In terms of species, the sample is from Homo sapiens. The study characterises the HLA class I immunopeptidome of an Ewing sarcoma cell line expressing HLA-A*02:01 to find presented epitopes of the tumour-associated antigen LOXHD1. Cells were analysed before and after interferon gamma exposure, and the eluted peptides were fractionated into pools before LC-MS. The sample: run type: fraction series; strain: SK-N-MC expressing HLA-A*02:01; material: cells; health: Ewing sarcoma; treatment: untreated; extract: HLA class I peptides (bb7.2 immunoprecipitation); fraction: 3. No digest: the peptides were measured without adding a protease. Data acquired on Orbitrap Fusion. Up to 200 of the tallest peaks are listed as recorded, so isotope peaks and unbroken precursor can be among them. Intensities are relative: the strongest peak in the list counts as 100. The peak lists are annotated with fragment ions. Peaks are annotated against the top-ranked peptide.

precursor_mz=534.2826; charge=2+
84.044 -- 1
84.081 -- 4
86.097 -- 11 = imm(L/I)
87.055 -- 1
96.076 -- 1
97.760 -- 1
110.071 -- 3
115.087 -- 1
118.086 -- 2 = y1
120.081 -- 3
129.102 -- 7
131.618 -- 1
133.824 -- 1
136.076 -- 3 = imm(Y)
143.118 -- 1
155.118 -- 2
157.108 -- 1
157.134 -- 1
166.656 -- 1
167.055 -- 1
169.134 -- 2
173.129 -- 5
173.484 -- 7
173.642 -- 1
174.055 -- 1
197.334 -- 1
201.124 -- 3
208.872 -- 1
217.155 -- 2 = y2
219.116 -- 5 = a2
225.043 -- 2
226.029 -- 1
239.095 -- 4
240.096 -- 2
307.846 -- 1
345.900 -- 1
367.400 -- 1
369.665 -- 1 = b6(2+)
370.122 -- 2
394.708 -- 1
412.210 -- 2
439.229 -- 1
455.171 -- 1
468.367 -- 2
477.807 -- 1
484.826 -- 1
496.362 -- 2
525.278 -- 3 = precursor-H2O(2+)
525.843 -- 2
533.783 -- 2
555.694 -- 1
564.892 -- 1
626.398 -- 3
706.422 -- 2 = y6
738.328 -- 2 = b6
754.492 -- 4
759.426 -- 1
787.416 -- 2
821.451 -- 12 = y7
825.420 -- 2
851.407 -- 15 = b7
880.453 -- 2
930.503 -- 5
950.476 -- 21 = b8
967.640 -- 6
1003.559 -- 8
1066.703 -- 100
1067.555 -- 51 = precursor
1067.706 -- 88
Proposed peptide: M(+15.99)VDGRYLVV
Reliability: high
Modified residues: oxidation on M1 | Molecular formula: C47H78N12O14S | Calculated mass: 1066.5481 Da | Precursor mass error: +2.4 ppm | Cleavages seen: 5 of 8 | Source protein: E3 ubiquitin-protein ligase TRIM56 (TRIM56, Q9BRZ2) | Position in protein: 730-738 | Protein's organism: Homo sapiens | Precursor neutral mass: 1066.551 Da | Order not shown by the fragments: M1-V2, G4-Y6